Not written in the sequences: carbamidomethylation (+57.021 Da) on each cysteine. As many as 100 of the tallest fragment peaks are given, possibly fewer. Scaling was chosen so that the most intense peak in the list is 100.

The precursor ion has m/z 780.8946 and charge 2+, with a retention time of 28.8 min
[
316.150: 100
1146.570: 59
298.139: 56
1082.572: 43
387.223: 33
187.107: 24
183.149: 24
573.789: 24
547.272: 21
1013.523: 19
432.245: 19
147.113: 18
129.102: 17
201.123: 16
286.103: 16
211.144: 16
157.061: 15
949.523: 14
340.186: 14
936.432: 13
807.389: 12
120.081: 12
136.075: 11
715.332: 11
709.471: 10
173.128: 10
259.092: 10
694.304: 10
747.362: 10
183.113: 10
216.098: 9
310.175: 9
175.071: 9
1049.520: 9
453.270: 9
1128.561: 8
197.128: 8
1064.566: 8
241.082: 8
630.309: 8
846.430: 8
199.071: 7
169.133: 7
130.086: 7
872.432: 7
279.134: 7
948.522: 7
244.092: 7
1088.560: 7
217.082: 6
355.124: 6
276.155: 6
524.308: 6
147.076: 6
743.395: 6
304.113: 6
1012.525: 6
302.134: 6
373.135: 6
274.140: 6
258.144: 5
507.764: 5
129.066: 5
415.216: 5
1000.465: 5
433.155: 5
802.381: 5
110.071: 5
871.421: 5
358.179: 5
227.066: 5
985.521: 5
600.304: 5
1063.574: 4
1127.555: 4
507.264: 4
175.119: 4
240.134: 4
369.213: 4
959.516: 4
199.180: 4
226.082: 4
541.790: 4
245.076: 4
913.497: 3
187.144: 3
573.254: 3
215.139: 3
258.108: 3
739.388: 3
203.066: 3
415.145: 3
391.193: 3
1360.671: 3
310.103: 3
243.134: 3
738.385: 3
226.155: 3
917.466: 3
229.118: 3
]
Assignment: LSDVPLELM[Oxidation]N[Deamidated]GVEK
Reliability: 99%
Modified residues: oxidation on M9 and deamidation on N10
Calculated monoisotopic mass: 1559.7753 Da
Mass error: -0.4 ppm
Cleavages seen: 11 of 13
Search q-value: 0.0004
Organism: Acetivibrio thermocellus
Measured neutral mass: 1559.775 Da
Order taken from the database: L1-S2, G11-V12
Marked peaks: {"y1-H2O": 129.10, "y1-NH3": 130.09, "y1": 147.11, "a2": 173.13, "b2-H2O": 183.11, "b2": 201.12, "y2-H2O": 258.14, "y2": 276.16, "b3-H2O": 298.14, "int SDV": 302.13, "b3": 316.15, "int PLE": 340.19, "a4": 387.22, "b4": 415.22, "y4": 432.25, "int PLEL": 453.27, "y10-CH4SO²⁺": 541.79, "y5": 547.27, "y10²⁺": 573.79, "int PLELM[Oxidation]": 600.30, "y6-CH4SO": 630.31, "y6": 694.30, "int PLELM[Oxidation]N[Deamidated]": 715.33, "y7-CH4SO": 743.40, "y7": 807.39, "y8-CH4SO": 872.43, "y8": 936.43, "y9-CH4SO": 985.52, "y9": 1049.52, "y10-CH4SO": 1082.57, "y10-H2O": 1128.56, "y10": 1146.57, "y12": 1360.67}

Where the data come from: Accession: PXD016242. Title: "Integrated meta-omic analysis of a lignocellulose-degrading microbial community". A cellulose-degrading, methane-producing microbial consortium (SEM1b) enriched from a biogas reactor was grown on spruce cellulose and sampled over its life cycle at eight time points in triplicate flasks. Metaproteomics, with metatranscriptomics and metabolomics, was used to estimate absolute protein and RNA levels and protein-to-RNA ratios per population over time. Sample conditions: organism: SEM1b microbial consortium (Ruminiclostridium thermocellum, Coprothermobacter proteolyticus, Methanothermobacter thermautotrophicus and others); material: cells from culture; medium: spruce cellulose medium; time: 13 h. The enzyme used for digestion was trypsin. Instrument: Q Exactive; fragmentation: HCD.